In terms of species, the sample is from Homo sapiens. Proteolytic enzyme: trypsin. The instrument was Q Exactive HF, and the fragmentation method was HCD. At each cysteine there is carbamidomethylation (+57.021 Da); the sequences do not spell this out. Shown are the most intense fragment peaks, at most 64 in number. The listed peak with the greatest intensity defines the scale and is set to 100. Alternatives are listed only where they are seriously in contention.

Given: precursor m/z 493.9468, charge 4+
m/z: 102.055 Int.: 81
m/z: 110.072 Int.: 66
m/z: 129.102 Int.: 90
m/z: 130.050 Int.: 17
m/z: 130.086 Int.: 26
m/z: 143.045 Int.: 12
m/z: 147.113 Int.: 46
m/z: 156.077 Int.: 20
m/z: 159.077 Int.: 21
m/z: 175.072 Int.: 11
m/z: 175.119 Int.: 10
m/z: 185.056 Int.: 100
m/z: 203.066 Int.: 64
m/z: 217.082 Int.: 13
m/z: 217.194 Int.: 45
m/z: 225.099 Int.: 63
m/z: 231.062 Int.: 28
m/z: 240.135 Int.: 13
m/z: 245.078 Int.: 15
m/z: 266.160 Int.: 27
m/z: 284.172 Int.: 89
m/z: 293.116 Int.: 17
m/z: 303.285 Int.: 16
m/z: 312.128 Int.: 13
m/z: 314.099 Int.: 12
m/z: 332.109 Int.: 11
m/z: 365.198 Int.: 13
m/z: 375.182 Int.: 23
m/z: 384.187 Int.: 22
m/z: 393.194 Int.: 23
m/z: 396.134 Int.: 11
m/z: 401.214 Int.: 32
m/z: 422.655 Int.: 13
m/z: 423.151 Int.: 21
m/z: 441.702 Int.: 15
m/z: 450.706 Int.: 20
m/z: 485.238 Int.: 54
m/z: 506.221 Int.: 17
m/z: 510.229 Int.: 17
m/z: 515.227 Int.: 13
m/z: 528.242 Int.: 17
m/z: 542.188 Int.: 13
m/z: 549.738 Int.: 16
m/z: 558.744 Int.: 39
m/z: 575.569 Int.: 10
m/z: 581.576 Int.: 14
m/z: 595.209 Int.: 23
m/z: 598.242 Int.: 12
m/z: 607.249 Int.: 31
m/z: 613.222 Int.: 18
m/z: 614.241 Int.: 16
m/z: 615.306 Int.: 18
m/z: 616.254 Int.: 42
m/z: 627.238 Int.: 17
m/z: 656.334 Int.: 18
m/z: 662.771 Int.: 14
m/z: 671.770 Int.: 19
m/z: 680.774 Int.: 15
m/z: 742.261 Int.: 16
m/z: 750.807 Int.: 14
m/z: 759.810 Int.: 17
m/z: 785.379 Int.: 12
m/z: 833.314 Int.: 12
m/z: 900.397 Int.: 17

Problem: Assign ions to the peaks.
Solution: 147.113 = y1, 284.172 = y2, 528.242 = y4, 656.334 = y5, 785.379 = y6, 393.194 = y6^2, 900.397 = y7, 450.706 = y7^2, 515.227 = y8^2, 558.744 = y9^2, 616.254 = y10^2, 680.774 = y11^2, 759.810 = y13^2, 581.576 = y15^3, 231.062 = b2, 542.188 = b5, 613.222 = b6, 742.261 = b7, 129.102 = y1-18, 130.086 = y1-17, 266.160 = y2-18, 510.229 = y4-18, 384.187 = y6-18^2, 441.702 = y7-18^2, 506.221 = y8-18^2, 549.738 = y9-18^2, 607.249 = y10-18^2, 671.770 = y11-18^2, 750.807 = y13-18^2, 595.209 = b6-18, 203.066 = a2, 159.077 = int. SA, 217.082 = int. SE, 225.099 = int. SH, 245.078 = int. ED, 312.128 = int. SHS, 314.099 = int. EDS-18, 332.109 = int. EDS, 102.055 = immonium E, 110.072 = immonium H

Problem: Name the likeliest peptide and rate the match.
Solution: DDSHSAEDSEDEKEDHK
Probability correct: 0.99
Alternatives: nothing close

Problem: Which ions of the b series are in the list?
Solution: b2, b5, b6 and b7.

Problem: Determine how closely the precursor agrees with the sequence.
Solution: Since the calculated m/z is 493.9464, the error works out to +0.8 ppm.

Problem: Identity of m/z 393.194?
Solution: Ion: y6^2. m/z: 393.194. Corresponds to the last 6 residues (EKEDHK), charge 2+.